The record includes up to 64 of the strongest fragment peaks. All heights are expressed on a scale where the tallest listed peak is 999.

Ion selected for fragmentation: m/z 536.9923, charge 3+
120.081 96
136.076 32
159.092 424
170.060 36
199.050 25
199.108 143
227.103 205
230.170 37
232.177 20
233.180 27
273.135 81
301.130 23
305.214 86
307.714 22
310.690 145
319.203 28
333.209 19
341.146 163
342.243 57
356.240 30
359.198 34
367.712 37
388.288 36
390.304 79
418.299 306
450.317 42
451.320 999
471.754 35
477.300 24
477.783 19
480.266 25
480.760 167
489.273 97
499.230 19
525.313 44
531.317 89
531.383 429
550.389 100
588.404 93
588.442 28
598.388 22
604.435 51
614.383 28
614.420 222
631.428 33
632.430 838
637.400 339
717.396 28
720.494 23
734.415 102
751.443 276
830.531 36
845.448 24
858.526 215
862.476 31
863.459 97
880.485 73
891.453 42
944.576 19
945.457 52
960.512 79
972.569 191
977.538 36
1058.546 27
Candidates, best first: {"[TMTpro]-ILTPENWK[TMTpro]": "near certain"}
Elemental formula: C63[13C]14H123N13[15N]4O19; Monoisotopic mass: 1607.9532 Da; Matched intensity: 84%; Bonds covered: 7 of 7; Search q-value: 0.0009; Precursor neutral mass: 1607.955 Da; Residues whose order the peaks leave open: none
Peak assignments:
159.092  immonium W
199.108  int TP
227.103  int PE
273.135  int NW-28
301.130  int NW
305.214  cleaved tag
310.690  y2-17^2
319.203  y2^2
341.146  int PEN
367.712  y3-17^2
390.304  a1
418.299  b1
451.320  y1
480.266  y5-18^2
480.760  y5-17^2
489.273  y5^2
531.317  parent-17^3
531.383  b2
604.435  a3
614.420  b3-18
632.430  b3
637.400  y2
734.415  y3-17
751.443  y3
830.531  a5
858.526  b5
862.476  y4-18
863.459  y4-17
880.485  y4
944.576  a6
960.512  y5-17
972.569  b6
977.538  y5

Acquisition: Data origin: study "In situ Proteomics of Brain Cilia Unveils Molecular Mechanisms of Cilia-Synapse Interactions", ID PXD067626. Sample species: Mus musculus. Conditions of this sample: extract: streptavidin-enriched biotinylated proteins; fraction: fraction 9. The protein sample was treated with trypsin for digestion. Fragmentation by HCD.